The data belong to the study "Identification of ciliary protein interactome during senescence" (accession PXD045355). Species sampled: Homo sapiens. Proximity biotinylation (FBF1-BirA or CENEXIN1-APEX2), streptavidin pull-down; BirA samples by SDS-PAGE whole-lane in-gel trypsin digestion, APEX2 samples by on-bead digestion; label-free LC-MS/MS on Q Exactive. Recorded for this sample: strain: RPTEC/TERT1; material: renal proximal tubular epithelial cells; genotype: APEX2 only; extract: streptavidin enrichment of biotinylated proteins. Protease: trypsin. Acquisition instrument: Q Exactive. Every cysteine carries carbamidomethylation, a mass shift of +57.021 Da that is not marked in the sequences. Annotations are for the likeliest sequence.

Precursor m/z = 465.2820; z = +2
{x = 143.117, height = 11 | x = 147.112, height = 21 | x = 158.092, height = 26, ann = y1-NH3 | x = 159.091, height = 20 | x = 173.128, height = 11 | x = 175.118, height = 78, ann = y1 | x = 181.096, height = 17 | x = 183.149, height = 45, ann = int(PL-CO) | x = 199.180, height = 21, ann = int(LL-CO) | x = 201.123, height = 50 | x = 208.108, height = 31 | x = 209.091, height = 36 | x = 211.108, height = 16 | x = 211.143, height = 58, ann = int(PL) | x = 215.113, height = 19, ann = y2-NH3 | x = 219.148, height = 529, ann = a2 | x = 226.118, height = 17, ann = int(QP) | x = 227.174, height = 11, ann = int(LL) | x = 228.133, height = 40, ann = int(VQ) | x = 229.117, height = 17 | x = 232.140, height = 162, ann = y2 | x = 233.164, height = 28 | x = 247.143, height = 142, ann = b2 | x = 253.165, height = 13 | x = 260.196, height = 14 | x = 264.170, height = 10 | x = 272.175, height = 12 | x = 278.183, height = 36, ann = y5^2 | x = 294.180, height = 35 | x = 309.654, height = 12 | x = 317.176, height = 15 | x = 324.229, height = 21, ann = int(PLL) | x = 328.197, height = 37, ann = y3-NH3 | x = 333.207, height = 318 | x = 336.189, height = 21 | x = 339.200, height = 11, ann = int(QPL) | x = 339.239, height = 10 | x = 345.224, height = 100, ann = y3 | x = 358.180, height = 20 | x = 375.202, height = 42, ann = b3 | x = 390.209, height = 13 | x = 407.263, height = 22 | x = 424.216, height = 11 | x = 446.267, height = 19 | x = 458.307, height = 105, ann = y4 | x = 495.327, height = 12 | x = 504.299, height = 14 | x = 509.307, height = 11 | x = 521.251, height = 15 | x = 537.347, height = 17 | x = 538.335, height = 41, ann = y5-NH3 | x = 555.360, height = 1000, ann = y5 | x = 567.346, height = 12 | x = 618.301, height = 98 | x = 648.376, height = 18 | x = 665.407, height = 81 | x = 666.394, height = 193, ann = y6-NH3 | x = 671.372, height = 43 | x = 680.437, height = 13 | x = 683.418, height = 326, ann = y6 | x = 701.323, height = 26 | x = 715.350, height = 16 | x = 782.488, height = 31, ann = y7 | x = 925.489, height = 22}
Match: FVQPLLGR - 99%
PTMs: none
Chemical formula: C44H72N12O10
Calculated mass: 928.5494 Da
Intensity explained: 72%
Bonds covered: 7 of 7
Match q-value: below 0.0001
Source protein: Rho GTPase-activating protein 29 (ARHGAP29, Q52LW3)
Taxon: Homo sapiens
Residues the ladder does not order: none